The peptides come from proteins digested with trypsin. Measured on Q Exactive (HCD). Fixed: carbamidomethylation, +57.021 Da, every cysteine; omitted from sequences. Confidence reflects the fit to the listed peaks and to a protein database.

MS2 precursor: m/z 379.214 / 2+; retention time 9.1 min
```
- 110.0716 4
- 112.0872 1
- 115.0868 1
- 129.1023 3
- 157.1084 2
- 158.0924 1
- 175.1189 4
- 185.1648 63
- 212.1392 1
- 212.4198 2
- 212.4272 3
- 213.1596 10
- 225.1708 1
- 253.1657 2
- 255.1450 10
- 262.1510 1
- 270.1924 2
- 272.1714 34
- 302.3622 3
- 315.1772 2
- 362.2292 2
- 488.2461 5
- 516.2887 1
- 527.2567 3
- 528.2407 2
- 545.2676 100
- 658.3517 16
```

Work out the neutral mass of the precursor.
The calculation (m/z − 1.00728) × 2 returns 756.413 Da.

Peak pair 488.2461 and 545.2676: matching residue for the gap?
The spacing of 57.0215 matches glycine (G), whose residue mass is 57.0215.

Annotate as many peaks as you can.
175.1189 y_1 | 272.1714 y_2 | 488.2461 y_4 | 545.2676 y_5 | 658.3517 y_6 | 213.1596 b_2 | 157.1084 y_1-H2O | 158.0924 y_1-NH3 | 255.1450 y_2-NH3 | 527.2567 y_5-H2O | 528.2407 y_5-NH3 | 185.1648 a_2 | 112.0872 imm. R-NH3

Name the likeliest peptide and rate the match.
1. VIGSEPR, very high

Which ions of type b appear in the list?
b2.

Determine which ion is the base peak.
At m/z 545.2676: y_5, corresponding to the last 5 residues (GSEPR), charge 1+.

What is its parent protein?
Trypsin-like serine protease (I8Y58_000486, A0AAN5KP39), residues 115 to 121 (not unique: other genes encoding it, 5).